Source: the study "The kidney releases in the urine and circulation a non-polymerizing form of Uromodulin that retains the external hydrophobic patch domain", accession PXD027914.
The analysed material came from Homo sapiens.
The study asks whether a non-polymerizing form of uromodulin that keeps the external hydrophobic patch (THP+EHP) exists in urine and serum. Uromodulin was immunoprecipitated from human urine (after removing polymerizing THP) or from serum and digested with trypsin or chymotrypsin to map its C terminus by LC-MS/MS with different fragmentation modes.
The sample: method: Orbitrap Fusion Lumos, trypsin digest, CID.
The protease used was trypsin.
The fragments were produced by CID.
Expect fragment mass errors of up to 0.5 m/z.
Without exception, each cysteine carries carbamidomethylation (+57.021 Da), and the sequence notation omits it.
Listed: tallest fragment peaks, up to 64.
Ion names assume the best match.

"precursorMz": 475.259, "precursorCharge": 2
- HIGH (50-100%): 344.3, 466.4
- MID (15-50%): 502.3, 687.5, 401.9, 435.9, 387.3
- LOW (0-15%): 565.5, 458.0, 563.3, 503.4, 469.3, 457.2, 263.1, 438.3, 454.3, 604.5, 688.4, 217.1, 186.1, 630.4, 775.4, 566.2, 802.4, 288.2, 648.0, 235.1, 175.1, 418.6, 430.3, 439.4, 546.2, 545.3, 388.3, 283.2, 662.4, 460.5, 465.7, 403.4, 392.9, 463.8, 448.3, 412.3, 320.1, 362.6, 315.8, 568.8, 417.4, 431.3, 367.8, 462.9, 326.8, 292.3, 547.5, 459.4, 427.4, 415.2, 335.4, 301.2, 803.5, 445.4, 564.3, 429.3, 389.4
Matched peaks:
175.1 → y1+ +R
288.2 → y2+ +L
387.3 → y3+ +V
502.3 → y4+ +D
630.4 → y5+ +K
315.8 → y5++
687.5 → y6+ +G
344.3 → y6++
802.4 → y7+ +D
401.9 → y7++
263.1 → b2+ +FD
320.1 → b3+ +G
448.3 → b4+ +K
563.3 → b5+ +D
662.4 → b6+ +V
775.4 → b7+ +L
430.3 → b4-H2O+
545.3 → b5-H2O+
546.2 → b5-NH3+
235.1 → a2+
466.4 → parent-H2O++
388.3 → y3+ isotope
503.4 → y4+ isotope
564.3 → b5+ isotope
688.4 → y6+ isotope
803.5 → y7+ isotope
What it could be:
- FDGKDVLR | secure
Mods: none
Theoretical neutral mass: 948.5029 Da
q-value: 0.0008
Protein match: Collagen alpha-1(XVIII) chain (COL18A1, P39060)
Protein positions: 1674-1681
Observed mass: 948.503 Da